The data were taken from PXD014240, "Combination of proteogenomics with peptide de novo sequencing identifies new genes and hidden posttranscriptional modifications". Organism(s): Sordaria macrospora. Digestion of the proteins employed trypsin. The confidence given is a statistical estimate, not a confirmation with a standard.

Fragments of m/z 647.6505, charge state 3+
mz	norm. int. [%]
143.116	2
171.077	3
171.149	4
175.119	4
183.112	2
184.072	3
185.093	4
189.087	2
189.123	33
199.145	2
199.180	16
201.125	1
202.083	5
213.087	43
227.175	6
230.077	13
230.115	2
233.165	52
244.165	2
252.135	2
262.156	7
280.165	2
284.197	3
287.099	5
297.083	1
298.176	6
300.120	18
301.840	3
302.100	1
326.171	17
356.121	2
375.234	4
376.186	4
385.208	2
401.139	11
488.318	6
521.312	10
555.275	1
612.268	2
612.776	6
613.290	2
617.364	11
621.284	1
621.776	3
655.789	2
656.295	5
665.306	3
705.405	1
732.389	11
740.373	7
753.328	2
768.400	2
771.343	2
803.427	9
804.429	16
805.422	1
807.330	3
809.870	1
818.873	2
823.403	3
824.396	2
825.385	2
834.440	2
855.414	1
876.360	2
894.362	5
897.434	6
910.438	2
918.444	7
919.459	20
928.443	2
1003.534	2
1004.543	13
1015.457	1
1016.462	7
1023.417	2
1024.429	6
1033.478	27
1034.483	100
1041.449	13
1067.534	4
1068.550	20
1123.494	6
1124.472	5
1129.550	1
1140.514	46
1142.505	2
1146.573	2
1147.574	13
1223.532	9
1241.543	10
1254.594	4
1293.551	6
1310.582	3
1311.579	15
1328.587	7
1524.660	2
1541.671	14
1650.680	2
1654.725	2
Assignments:
- 1140.514: b11
- 189.123: y2
- 300.120: internal SPD
- 326.171: internal PDL
- 1311.579: b13-NH3
- 230.077: b2
- 1041.449: b10
- 401.139: b4
- 1241.543: b12
- 1223.532: b12-H2O
- 1328.587: b13
- 1024.429: b10-NH3
- 612.776: b12-NH3²⁺
- 1123.494: b11-NH3
- 202.083: a2
- 656.295: b13-NH3²⁺
- 894.362: b9
- 287.099: b3
- 807.330: b8
- 1310.582: b13-H2O
- 655.789: b13-H2O²⁺
- 818.873: b16-NH3²⁺
- 876.360: b9-H2O
- 1023.417: b10-H2O
- 612.268: b12-H2O²⁺
- 385.208: internal VTSP
- 621.284: b12²⁺
Rank 1: NDGNPATHSFVTSPDLVVA
Confidence in the match: 99%
Modified residues: none; Theoretical neutral mass: 1939.9276 Da; Intensity explained: 31%; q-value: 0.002; Taxon: Sordaria macrospora; Termini: one end was not made by the enzyme